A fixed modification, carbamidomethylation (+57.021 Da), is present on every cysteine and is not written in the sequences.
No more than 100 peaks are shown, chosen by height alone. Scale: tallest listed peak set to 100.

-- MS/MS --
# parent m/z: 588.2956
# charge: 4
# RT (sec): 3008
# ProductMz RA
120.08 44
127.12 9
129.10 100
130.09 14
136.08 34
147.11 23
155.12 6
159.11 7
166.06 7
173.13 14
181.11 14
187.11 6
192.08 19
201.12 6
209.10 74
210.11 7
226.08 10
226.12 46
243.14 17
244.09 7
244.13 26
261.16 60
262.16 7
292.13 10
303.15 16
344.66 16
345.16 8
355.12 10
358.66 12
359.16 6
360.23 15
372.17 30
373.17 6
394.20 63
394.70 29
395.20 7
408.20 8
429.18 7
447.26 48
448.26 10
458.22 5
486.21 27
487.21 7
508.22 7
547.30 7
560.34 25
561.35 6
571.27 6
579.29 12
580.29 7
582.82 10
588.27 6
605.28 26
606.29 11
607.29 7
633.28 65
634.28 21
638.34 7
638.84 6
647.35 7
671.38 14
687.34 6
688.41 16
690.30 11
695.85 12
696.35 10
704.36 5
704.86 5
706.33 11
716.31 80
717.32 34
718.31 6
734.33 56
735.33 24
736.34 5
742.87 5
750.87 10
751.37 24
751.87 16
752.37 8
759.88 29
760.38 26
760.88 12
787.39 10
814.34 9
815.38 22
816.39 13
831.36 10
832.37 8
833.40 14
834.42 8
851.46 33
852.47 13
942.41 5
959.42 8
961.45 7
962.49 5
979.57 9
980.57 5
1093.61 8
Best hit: no confident match
Measured neutral mass: 2349.153 Da

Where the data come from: Species sampled: Homo sapiens. Conditioned media (48 h supplement-free culture or L-PRF), 3 kDa ultrafiltration, BCA assay, 10 µg protein trypsin digested; 0.5 µg peptides on Ultimate 3000 nano-LC with Orbitrap Exploris 480, label-free quantitation. Experimental condition: material: L-PRF conditioned medium; extract: conditioned medium, 3 kDa ultrafiltration. The proteins had been digested by trypsin. These are HCD spectra.